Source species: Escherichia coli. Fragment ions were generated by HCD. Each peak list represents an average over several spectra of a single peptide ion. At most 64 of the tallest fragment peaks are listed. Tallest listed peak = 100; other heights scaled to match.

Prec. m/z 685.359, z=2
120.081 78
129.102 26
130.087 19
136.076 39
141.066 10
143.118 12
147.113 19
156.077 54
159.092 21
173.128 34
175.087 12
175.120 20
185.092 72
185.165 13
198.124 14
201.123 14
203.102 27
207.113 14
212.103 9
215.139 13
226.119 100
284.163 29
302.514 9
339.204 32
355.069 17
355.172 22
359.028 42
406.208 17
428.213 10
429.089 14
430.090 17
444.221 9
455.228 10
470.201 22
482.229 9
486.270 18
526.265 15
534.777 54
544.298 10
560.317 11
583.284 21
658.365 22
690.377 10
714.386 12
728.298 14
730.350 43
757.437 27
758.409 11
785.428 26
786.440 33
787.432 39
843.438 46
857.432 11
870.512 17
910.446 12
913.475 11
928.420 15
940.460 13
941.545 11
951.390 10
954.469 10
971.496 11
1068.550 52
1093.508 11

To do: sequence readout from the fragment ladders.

The uncharged mass of the precursor at m/z 685.359 (2+) is 1368.703 Da.

y ladder, starting at 19.018 for water plus a proton, read from the C-terminus:
y1 156.077: +137.059 = H
y3 355.172: +199.095 = possibly A + Q
y4 470.201: +115.029 = D
y5 583.284: +113.083 = L/I
y6 730.350: +147.066 = F
y7 843.438: +113.088 = L/I
y8 971.496: +128.058 = Q
y9 1068.550: +97.054 = P
Delta (MH+ - last y): 301.16 = an unread stretch

From the N-terminus, the b series, with one proton (1.007) as its origin:
b2 203.102: +202.095 = possibly A + M, or C + V, or T + T
b? 787.432: +584.330 = an unread stretch

Joining the ladders at b 203.102 and y 1068.550: 99.07 = V

From these steps alone: [gap 202.095]VPQLFLD[gap 199.095]H. Mass does not tell L from I, so L stands for either.

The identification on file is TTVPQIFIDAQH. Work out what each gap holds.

TT accounts for the 202.095 gap (calc. 202.095).
AQ accounts for the 199.095 gap (calc. 199.096).
The peptide's calculated mass is 1368.704 Da.

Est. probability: 99%
Fragment ions:
120.081: F immonium
156.077: y1
173.128: TV-CO internal
185.092: b2-H2O
198.124: PQ-CO internal
201.123: TV internal
203.102: b2
226.119: PQ internal
284.163: b3-H2O
339.204: PQI internal
355.172: y3
428.213: IDAQ internal
470.201: y4
486.270: PQIF internal
526.265: y9-NH3++
534.777: y9++
583.284: y5
714.386: PQIFID internal
730.350: y6
787.432: b7
843.438: y7
954.469: y8-NH3
971.496: y8
1068.550: y9